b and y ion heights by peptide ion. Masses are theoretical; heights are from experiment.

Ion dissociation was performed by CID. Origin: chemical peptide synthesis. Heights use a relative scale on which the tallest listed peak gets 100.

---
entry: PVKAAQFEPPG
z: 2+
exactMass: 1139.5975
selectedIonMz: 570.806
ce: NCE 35
msms:
- [173.09, 10, "y(2)"]
- [197.13, 2, "b(2)"]
- [270.14, 72, "y(3)"]
- [325.22, 4, "b(3)"]
- [396.26, 3, "b(4)"]
- [399.19, 3, "y(4)"]
- [436.24, 1, "b(8)++"]
- [467.30, 6, "b(5)"]
- [484.76, 21, "b(9)++"]
- [533.29, 5, "b(10)++"]
- [546.26, 3, "y(5)"]
- [595.36, 8, "b(6)"]
- [674.31, 4, "y(6)"]
- [742.42, 11, "b(7)"]
- [745.35, 1, "y(7)"]
- [816.39, 6, "y(8)"]
- [871.47, 100, "b(8)"]
- [944.48, 9, "y(9)"]
- [968.52, 7, "b(9)"]

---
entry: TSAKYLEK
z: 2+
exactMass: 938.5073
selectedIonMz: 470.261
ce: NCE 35
msms:
- [147.11, 27, "y(1)"]
- [189.09, 20, "b(2)"]
- [276.16, 13, "y(2)"]
- [376.22, 60, "y(6)++"]
- [388.22, 13, "b(4)"]
- [389.24, 27, "y(3)"]
- [397.21, 7, "b(7)++"]
- [419.74, 93, "y(7)++"]
- [551.28, 20, "b(5)"]
- [552.30, 47, "y(4)"]
- [664.37, 40, "b(6)"]
- [680.40, 33, "y(5)"]
- [751.43, 100, "y(6)"]
- [793.41, 67, "b(7)"]
- [838.47, 13, "y(7)"]

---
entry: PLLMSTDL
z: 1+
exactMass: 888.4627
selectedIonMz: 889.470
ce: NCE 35
msms:
- [324.23, 25, "b(3)"]
- [348.18, 4, "y(3)"]
- [435.21, 7, "y(4)"]
- [455.27, 29, "b(4)"]
- [542.30, 17, "b(5)"]
- [566.25, 17, "y(5)"]
- [643.35, 12, "b(6)"]
- [679.33, 15, "y(6)"]
- [758.38, 100, "b(7)"]
- [792.42, 2, "y(7)"]

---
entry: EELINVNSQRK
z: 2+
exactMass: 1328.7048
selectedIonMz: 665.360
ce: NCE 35
msms:
- [259.09, 14, "b(2)"]
- [303.21, 5, "y(2)"]
- [372.18, 23, "b(3)"]
- [423.23, 18, "y(7)++"]
- [431.27, 5, "y(3)"]
- [479.78, 23, "y(8)++"]
- [485.26, 5, "b(4)"]
- [518.30, 18, "y(4)"]
- [536.32, 66, "y(9)++"]
- [592.31, 7, "b(10)++"]
- [599.30, 5, "b(5)"]
- [600.84, 20, "y(10)++"]
- [632.35, 100, "y(5)"]
- [698.37, 5, "b(6)"]
- [731.42, 30, "y(6)"]
- [812.41, 2, "b(7)"]
- [845.46, 100, "y(7)"]
- [958.54, 23, "y(8)"]
- [1071.63, 9, "y(9)"]
- [1183.61, 16, "b(10)"]

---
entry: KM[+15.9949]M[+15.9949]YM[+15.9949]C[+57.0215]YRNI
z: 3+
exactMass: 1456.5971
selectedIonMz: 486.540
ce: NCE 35
msms:
- [212.09, 2, "b(3)++"]
- [246.14, 3, "y(2)"]
- [283.16, 3, "y(4)++"]
- [293.62, 7, "b(4)++"]
- [363.17, 16, "y(5)++"]
- [367.14, 69, "b(5)++"]
- [402.25, 36, "y(3)"]
- [423.17, 9, "b(3)"]
- [436.69, 21, "y(6)++"]
- [447.15, 17, "b(6)++"]
- [518.22, 5, "y(7)++"]
- [528.69, 12, "b(7)++"]
- [565.31, 36, "y(4)"]
- [586.24, 24, "b(4)"]
- [591.74, 7, "y(8)++"]
- [606.74, 14, "b(8)++"]
- [663.76, 100, "b(9)++"]
- [665.26, 43, "y(9)++"]
- [725.34, 60, "y(5)"]
- [733.27, 9, "b(5)"]
- [893.30, 2, "b(6)"]

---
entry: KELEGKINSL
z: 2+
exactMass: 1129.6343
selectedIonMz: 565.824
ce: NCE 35
msms:
- [219.13, 3, "y(2)"]
- [258.14, 7, "b(2)"]
- [316.19, 2, "y(6)++"]
- [333.18, 4, "y(3)"]
- [371.23, 9, "b(3)"]
- [446.26, 10, "y(4)"]
- [456.76, 6, "b(8)++"]
- [500.27, 32, "b(4)"]
- [501.78, 4, "y(9)++"]
- [557.29, 100, "b(5)"]
- [574.36, 3, "y(5)"]
- [631.38, 27, "y(6)"]
- [685.39, 15, "b(6)"]
- [760.42, 17, "y(7)"]
- [798.47, 11, "b(7)"]
- [873.50, 42, "y(8)"]
- [912.51, 6, "b(8)"]
- [1002.55, 36, "y(9)"]

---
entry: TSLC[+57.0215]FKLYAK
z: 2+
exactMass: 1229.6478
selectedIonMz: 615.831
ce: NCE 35
msms:
- [189.09, 3, "b(2)"]
- [218.15, 8, "y(2)"]
- [302.17, 4, "b(3)"]
- [311.70, 2, "y(5)++"]
- [369.19, 1, "b(6)++"]
- [381.21, 14, "y(3)"]
- [425.73, 1, "b(7)++"]
- [462.20, 6, "b(4)"]
- [465.25, 15, "y(7)++"]
- [494.30, 20, "y(4)"]
- [507.26, 3, "b(8)++"]
- [521.79, 100, "y(8)++"]
- [542.78, 3, "b(9)++"]
- [565.31, 35, "y(9)++"]
- [609.27, 10, "b(5)"]
- [622.39, 12, "y(5)"]
- [737.37, 4, "b(6)"]
- [769.46, 36, "y(6)"]
- [850.45, 15, "b(7)"]
- [929.49, 50, "y(7)"]
- [1013.51, 20, "b(8)"]
- [1042.58, 22, "y(8)"]
- [1084.55, 29, "b(9)"]
- [1129.61, 2, "y(9)"]

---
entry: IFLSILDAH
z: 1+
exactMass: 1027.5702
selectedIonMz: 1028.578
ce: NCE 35
msms:
- [342.14, 49, "y(3)"]
- [455.22, 62, "y(4)"]
- [461.28, 16, "b(4)"]
- [568.31, 49, "y(5)"]
- [574.36, 35, "b(5)"]
- [655.34, 49, "y(6)"]
- [687.44, 27, "b(6)"]
- [768.43, 65, "y(7)"]
- [802.47, 70, "b(7)"]
- [873.51, 100, "b(8)"]
- [915.49, 22, "y(8)"]

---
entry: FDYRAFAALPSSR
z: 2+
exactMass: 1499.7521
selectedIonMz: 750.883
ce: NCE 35
msms:
- [446.24, 2, "y(4)"]
- [620.31, 100, "b(11)++"]
- [919.50, 2, "y(9)"]
- [1055.53, 2, "b(9)"]

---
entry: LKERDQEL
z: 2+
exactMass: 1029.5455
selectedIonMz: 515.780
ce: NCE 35
msms:
- [242.19, 8, "b(2)"]
- [261.14, 4, "y(2)"]
- [321.68, 2, "b(5)++"]
- [330.67, 3, "y(5)++"]
- [371.23, 39, "b(3)"]
- [385.71, 4, "b(6)++"]
- [389.20, 21, "y(3)"]
- [450.23, 100, "b(7)++"]
- [459.24, 74, "y(7)++"]
- [504.23, 8, "y(4)"]
- [527.33, 8, "b(4)"]
- [642.36, 78, "b(5)"]
- [660.33, 11, "y(5)"]
- [770.42, 14, "b(6)"]
- [789.37, 57, "y(6)"]
- [899.46, 3, "b(7)"]
- [917.47, 2, "y(7)"]

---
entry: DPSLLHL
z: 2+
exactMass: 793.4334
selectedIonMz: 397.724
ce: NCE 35
msms:
- [132.10, 19, "y(1)"]
- [213.09, 73, "b(2)"]
- [248.17, 1, "y(4)++"]
- [269.16, 20, "y(2)"]
- [291.68, 12, "y(5)++"]
- [300.12, 29, "b(3)"]
- [332.18, 36, "b(6)++"]
- [340.21, 72, "y(6)++"]
- [382.24, 84, "y(3)"]
- [413.20, 15, "b(4)"]
- [495.33, 25, "y(4)"]
- [526.29, 11, "b(5)"]
- [582.36, 100, "y(5)"]
- [663.35, 46, "b(6)"]
- [679.41, 2, "y(6)"]

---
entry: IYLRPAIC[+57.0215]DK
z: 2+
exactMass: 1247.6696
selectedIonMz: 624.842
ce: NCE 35
msms:
- [262.14, 20, "y(2)"]
- [277.15, 17, "b(2)"]
- [390.24, 3, "b(3)"]
- [414.26, 3, "b(7)++"]
- [422.17, 67, "y(3)"]
- [486.77, 20, "y(8)++"]
- [494.28, 10, "b(8)++"]
- [535.25, 20, "y(4)"]
- [546.34, 77, "b(4)"]
- [551.79, 7, "b(9)++"]
- [568.30, 57, "y(9)++"]
- [606.29, 67, "y(5)"]
- [703.34, 70, "y(6)"]
- [714.43, 30, "b(6)"]
- [827.51, 100, "b(7)"]
- [859.45, 20, "y(7)"]
- [972.53, 43, "y(8)"]
- [987.54, 53, "b(8)"]
- [1102.57, 73, "b(9)"]
- [1135.59, 13, "y(9)"]

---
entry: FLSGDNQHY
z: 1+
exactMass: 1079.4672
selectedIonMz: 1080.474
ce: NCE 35
msms:
- [319.14, 7, "y(2)"]
- [447.20, 2, "y(3)"]
- [520.24, 3, "b(5)"]
- [561.24, 19, "y(4)"]
- [634.28, 3, "b(6)"]
- [676.27, 4, "y(5)"]
- [733.29, 17, "y(6)"]
- [762.34, 14, "b(7)"]
- [820.32, 49, "y(7)"]
- [899.40, 100, "b(8)"]
- [933.41, 5, "y(8)"]

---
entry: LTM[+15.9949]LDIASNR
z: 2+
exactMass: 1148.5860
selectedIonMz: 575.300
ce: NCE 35
msms:
- [175.12, 2, "y(1)"]
- [215.14, 9, "b(2)"]
- [280.66, 2, "y(5)++"]
- [289.16, 9, "y(2)"]
- [362.17, 23, "b(3)"]
- [376.19, 66, "y(3)"]
- [447.23, 100, "y(4)"]
- [468.23, 86, "y(8)++"]
- [475.26, 24, "b(4)"]
- [518.76, 49, "y(9)++"]
- [560.32, 55, "y(5)"]
- [590.29, 26, "b(5)"]
- [675.34, 94, "y(6)"]
- [703.37, 36, "b(6)"]
- [774.41, 29, "b(7)"]
- [788.43, 77, "y(7)"]
- [861.44, 6, "b(8)"]
- [935.46, 50, "y(8)"]
- [975.48, 3, "b(9)"]
- [1036.51, 2, "y(9)"]